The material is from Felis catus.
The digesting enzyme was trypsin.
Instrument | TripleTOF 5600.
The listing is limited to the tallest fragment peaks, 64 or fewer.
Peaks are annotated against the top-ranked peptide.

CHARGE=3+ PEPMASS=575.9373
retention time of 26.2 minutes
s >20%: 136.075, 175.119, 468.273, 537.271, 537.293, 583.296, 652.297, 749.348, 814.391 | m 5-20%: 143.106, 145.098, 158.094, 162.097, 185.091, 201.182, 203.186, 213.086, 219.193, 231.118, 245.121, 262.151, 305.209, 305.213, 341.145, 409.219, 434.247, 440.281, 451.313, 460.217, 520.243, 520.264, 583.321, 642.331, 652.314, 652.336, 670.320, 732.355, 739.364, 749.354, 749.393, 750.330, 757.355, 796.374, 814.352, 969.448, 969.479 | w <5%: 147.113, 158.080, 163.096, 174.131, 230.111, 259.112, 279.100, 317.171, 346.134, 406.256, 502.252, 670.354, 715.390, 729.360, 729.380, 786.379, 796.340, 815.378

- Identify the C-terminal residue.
  Arginine (R)

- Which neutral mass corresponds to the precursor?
  Neutral mass: 1724.790 Da; formula: (m/z − 1.00728) × 3.

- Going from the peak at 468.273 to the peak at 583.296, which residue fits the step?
  A residue mass of 115.027, that of aspartate (D), matches the observed gap of 115.023.

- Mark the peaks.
  175.119 → y1 +R
262.151 → y2 +S
409.219 → y3 +F
537.271 → y4 +Q
652.297 → y5 +D
749.354 → y6 +P
969.448 → y8 +GY
468.273 → b1 +(itraq8)-Y
583.296 → b2 +D
670.320 → b3 +S
757.355 → b4 +S
814.391 → b5 +G
158.094 → y1-NH3
245.121 → y2-NH3
520.243 → y4-NH3
652.314 → b3-H2O
739.364 → b4-H2O
796.374 → b5-H2O
440.281 → a1
642.331 → a3
185.091 → int PD-CO
213.086 → int PD
341.145 → int PDQ
136.075 → Y immonium
305.209 → tag ion

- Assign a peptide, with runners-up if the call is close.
  (itraq8)-YDSSGYPDQFSR (confident)

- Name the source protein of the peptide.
  Tight junction protein 1 (TJP1, A0ABI7WLL3), residues 1287 to 1298.

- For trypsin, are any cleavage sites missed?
  None.